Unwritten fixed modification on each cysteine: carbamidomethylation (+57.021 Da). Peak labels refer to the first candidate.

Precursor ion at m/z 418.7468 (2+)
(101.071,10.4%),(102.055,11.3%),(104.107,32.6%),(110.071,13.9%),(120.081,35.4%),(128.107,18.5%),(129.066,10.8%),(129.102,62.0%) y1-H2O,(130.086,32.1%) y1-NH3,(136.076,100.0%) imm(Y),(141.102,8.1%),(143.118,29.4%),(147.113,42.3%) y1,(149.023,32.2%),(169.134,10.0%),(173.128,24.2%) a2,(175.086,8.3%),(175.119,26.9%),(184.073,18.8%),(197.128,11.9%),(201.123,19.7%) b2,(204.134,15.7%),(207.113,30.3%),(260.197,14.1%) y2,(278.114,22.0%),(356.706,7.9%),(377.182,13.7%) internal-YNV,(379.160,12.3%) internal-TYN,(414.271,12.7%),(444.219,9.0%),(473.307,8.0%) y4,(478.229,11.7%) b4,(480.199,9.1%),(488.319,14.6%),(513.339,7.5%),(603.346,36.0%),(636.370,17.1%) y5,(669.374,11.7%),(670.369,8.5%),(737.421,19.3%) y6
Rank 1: VTYNVIK
ID confidence: 0.99
Alternatives: none
Molecular formula: C39H65N9O11
Monoisotopic mass: 835.4804 Da
Cleavages seen: 6 of 6
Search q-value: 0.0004

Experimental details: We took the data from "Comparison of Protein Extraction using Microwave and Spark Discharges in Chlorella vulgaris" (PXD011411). Sample: Chlorella vulgaris. Conditions of this sample: material: whole cells; treatment: spark discharge; extract: pellet; time: directly processed. Protein digestion was performed with trypsin. Peptides were fragmented with HCD and the spectra were recorded on Q Exactive.